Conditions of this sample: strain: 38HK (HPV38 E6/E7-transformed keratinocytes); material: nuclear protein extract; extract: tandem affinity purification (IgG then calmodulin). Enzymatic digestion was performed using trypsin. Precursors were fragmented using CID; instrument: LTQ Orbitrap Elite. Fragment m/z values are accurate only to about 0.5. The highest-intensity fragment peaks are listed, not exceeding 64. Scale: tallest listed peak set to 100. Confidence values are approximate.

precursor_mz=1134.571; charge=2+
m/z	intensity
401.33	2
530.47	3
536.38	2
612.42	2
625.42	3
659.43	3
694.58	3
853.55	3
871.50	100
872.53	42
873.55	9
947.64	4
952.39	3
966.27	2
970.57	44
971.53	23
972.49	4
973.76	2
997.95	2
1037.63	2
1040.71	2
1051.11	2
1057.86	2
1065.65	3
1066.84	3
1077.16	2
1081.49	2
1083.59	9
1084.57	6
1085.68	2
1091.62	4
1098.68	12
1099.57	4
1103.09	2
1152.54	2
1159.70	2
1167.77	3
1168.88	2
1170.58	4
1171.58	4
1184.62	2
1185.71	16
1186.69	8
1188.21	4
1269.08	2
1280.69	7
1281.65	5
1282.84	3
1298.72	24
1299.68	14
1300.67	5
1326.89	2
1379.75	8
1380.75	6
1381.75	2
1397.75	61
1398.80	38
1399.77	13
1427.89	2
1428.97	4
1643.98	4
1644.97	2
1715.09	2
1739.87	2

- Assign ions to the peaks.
  y3+ +LLR 401.33 | y4+ +E 530.47 | y5+ +E 659.43 | y7+ +PD 871.50 | y8+ +V 970.57 | y9+ +Q 1098.68 | y10+ +S 1185.71 | y14+ 1643.98 | b8+ 625.42 | b12+ 1083.59 | b13+ +S 1170.58 | b15+ +QV 1397.75 | y7-H2O+ 853.55 | y10-H2O+ 1167.77 | b7-H2O+ 536.38 | b12-H2O+ 1065.65 | b13-H2O+ 1152.54 | b15-H2O+ 1379.75 | y11+ or b14+ 1298.72 | y7+ 13C 872.53 | y8+ 13C 971.53 | b12+ 13C 1084.57 | y9+ 13C 1099.57 | y10-H2O+ 13C 1168.88 | b13+ 13C 1171.58 | y10+ 13C 1186.69 | b15+ 13C 1398.80 | y14+ 13C 1644.97

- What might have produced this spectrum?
  PAATAAAASEELSQVPDEELLR
Certainty: 0.99
Could also be: none in contention

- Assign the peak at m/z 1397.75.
  That's b15+ at m/z 1397.75, in other words the first 15 residues (PAATAAAASEELSQV), charge 1+.